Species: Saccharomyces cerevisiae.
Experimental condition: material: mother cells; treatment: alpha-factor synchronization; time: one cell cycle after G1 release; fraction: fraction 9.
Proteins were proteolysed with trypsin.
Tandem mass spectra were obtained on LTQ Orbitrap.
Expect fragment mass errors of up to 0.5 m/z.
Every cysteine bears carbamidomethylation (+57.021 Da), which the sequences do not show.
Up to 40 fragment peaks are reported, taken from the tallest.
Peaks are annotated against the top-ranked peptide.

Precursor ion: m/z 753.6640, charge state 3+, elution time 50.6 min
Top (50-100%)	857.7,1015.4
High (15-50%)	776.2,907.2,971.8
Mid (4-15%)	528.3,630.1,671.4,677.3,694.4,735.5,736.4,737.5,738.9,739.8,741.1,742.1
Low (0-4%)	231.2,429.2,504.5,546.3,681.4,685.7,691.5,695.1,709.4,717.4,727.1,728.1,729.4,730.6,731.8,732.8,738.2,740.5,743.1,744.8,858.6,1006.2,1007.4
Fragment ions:
231.2,b2+
528.3,b5-H2O+
546.3,b5+
694.4,y11++
709.4,b6+
776.2,y12++
857.7,y13++
907.2,y14++
971.8,y15++
1015.4,y16++
Rank 1: TESEVYYENHPQSYYHGR, probability 0.99
Elemental formula: C100H135N27O34 | Precursor mass error: +1.6 ppm | Explained intensity: 68% | Cleavages seen: 6 of 17 | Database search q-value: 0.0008 | Protein's organism: Saccharomyces cerevisiae | Observed mass: 2257.970 Da | Order taken from the database: T1-E2, E8-R18